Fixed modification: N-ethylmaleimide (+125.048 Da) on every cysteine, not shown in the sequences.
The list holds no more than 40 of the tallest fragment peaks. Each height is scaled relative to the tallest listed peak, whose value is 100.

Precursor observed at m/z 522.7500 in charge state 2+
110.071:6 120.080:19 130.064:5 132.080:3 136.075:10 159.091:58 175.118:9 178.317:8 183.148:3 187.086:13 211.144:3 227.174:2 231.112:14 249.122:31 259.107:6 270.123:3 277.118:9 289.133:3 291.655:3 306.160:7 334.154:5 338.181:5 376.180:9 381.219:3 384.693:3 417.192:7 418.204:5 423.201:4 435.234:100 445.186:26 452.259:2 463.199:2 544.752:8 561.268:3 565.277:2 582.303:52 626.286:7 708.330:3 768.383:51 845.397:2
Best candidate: EFWFPYR, secure
Calculated monoisotopic mass: 1043.4865 Da
Precursor error: -1.0 ppm
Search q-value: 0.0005
Precursor neutral mass: 1043.485 Da
Annotated peaks: F immonium at 120.08 | Y immonium at 136.08 | W immonium at 159.09 | y1 at 175.12 | a2 at 249.12 | b2-H2O at 259.11 | b2 at 277.12 | y4 2+ at 291.66 | internal FW-CO at 306.16 | internal FW at 334.15 | y2 at 338.18 | y5-NH3 2+ at 376.18 | y5 2+ at 384.69 | y3-NH3 at 418.20 | y3 at 435.23 | b3-H2O at 445.19 | b3 at 463.20 | y4-NH3 at 565.28 | y4 at 582.30 | y5 at 768.38

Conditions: Organisms in this study: Yarrowia lipolytica and Rhodotorula toruloides. Recorded for this sample: strain: IFO0880; material: cells; method: label-free data-dependent acquisition, Orbitrap Fusion Lumos. Protein digestion was performed with trypsin. Fragmentation type: HCD.